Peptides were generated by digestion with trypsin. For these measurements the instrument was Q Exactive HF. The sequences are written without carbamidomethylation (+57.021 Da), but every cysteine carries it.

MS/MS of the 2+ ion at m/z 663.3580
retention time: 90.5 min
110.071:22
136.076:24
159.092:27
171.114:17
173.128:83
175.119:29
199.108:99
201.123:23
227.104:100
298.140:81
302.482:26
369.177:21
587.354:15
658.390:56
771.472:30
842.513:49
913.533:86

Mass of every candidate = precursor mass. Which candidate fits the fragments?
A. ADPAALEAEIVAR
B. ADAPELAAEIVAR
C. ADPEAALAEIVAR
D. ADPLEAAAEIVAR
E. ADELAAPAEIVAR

C; ADPEAALAEIVAR. b and y ions matched to peaks: 3 for A, 4 for B, 6 for C, 3 for D and 3 for E.

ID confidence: 99%
Fragment annotation: 175.119 is y1, 298.140 is int PEA, 369.177 is int PEAA, 587.354 is y5, 658.390 is y6, 771.472 is y7, 842.513 is y8, 913.533 is y9